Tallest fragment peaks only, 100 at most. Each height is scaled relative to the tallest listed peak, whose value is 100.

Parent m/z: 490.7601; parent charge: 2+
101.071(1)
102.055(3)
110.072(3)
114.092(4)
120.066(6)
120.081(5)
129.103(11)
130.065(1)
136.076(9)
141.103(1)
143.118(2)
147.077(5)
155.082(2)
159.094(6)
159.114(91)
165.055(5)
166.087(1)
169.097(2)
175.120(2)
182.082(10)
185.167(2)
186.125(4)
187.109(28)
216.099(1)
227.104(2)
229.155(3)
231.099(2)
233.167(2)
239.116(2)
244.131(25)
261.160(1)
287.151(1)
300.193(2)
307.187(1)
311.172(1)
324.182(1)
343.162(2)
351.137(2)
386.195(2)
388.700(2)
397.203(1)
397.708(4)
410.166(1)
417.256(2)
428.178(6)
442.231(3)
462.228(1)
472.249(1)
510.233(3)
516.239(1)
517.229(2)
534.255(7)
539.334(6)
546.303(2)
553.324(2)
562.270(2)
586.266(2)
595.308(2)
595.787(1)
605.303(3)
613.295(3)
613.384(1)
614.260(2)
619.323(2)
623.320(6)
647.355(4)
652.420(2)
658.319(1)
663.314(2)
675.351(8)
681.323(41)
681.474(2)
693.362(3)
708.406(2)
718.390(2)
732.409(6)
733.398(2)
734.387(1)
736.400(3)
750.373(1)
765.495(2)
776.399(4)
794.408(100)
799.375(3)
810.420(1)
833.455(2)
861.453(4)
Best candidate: SVLFREET (near certain)
Molecular formula: C43H69N11O15; Calculated mass: 979.4975 Da; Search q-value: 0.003; Source protein: Adenylylsulfate reductase subunit A (SAMN02745219_03058, A0A1M6L506); Protein positions: 574-581; Neutral mass: 979.506 Da; Cleavage: one end was not made by the enzyme; Residues the ladder does not order: S1-V2, R5-E6
Annotated peaks: 102.055 [y1-H2O] | 120.066 [y1] | 120.081 [immonium F] | 159.114 [a2] | 169.097 [b2-H2O] | 187.109 [b2] | 231.099 [y2-H2O] | 233.167 [int(LF-CO)] | 261.160 [int(LF)] | 300.193 [b3] | 388.700 [y6-H2O(2+)] | 397.708 [y6(2+)] | 516.239 [y4-H2O] | 517.229 [y4-NH3] | 534.255 [y4] | 546.303 [int(LFRE)] | 663.314 [y5-H2O] | 681.323 [y5] | 732.409 [b6] | 776.399 [y6-H2O] | 794.408 [y6] | 833.455 [a7] | 861.453 [b7]

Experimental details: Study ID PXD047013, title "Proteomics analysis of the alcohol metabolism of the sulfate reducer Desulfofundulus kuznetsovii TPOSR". Sample from Desulfofundulus sp. TPOSR. Sample conditions: strain: TPOSR (DSM 110707); genome: GCF_011393055.1; material: cells; time: mid-exponential phase. enzyme=trypsin. For these measurements the instrument was Orbitrap Exploris 480 and fragmentation was done by HCD.